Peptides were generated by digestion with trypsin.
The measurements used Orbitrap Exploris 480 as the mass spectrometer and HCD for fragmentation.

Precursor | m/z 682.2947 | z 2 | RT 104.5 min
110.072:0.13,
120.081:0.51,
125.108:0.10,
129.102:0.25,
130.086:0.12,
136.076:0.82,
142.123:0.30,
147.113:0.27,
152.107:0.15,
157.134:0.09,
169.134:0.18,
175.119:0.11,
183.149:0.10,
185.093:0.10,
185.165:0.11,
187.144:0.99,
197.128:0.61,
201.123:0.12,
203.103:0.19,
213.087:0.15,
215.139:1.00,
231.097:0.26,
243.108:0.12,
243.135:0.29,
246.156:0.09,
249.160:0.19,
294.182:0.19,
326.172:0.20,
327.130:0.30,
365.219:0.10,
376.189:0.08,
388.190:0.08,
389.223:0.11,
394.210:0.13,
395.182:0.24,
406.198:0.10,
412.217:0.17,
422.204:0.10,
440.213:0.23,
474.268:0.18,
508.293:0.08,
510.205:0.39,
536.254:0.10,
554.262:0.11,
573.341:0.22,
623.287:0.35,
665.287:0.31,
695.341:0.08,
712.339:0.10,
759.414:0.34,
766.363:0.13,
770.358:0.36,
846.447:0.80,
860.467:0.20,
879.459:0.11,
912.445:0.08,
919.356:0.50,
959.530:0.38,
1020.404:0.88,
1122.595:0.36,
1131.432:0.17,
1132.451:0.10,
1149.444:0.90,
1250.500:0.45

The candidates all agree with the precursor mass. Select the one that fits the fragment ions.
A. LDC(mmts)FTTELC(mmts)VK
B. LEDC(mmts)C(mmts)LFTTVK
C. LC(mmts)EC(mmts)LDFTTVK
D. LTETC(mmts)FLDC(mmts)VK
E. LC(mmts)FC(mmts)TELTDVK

D fits best.

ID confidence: 0.99
Peaks accounted for: 215.139 -> b2, 187.144 -> a2, 1149.444 -> y9, 1020.404 -> y8, 197.128 -> b2-H2O, 120.081 -> F immonium, 919.356 -> y7, 1250.500 -> y10, 510.205 -> y4, 770.358 -> y6, 623.287 -> y5, 147.113 -> y1, 231.097 -> int(TE), 129.102 -> y1-H2O, 395.182 -> y3, 326.172 -> b3-H2O, 203.103 -> int(TE-CO), 1131.432 -> y9-H2O, 213.087 -> int(TE-H2O), 130.086 -> y1-NH3, 376.189 -> int(FLD)
Probable second peptide in the scan: ELYLSWVVEAR, charge 2, m/z 682.87; its peaks: 175.119 -> y1, 243.135 -> b2, 246.156 -> y2, 406.198 -> b3, 474.268 -> y4, 759.414 -> y6, 846.447 -> y7, 959.530 -> y8, 1122.595 -> y9